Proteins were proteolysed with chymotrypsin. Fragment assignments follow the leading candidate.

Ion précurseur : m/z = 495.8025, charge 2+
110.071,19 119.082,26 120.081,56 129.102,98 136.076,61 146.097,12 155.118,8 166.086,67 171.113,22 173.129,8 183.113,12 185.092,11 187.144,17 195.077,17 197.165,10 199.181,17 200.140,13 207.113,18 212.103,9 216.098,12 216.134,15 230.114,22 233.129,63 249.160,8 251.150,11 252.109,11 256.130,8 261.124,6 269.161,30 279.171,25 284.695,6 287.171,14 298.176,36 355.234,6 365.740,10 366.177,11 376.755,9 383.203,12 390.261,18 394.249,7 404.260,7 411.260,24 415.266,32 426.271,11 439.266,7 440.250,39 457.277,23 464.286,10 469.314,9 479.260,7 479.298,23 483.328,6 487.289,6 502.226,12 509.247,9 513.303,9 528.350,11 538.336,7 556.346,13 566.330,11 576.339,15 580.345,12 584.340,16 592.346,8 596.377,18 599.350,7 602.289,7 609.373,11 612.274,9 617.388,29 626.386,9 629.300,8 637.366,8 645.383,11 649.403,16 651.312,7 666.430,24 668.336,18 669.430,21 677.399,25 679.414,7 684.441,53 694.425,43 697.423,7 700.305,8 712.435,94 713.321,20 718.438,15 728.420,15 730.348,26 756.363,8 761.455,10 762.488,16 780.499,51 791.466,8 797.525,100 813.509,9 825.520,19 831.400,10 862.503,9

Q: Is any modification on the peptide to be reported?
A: Negative.

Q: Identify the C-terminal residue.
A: Phenylalanine, i.e. F.

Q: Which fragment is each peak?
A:
166.086,y(1) +F
279.171,y(2) +I
576.339,y(5) +PSL
791.466,y(7) +SK
862.503,y(8) +A
200.140,b(2) +KA
287.171,b(3) +S
415.266,b(4) +K
599.350,b(6) +PS
712.435,b(7) +L
825.520,b(8) +I
183.113,b(2)-NH3
269.161,b(3)-H2O
694.425,b(7)-H2O
404.260,b(8)-H2O++
684.441,a(7)
797.525,a(8)
487.289,p-NH3++
298.176,internal PSL
411.260,internal PSLI
426.271,internal KPSL
120.081,immonium F

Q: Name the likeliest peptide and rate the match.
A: KASKPSLIF
Probability: 0.99

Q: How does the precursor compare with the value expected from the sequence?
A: Expected m/z 495.8028; deviation -0.5 ppm.

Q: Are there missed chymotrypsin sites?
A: 1: after L7.

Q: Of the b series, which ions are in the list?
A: b2, b3, b4, b6, b7 and b8.

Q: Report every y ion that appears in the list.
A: y1, y2, y5, y7 and y8.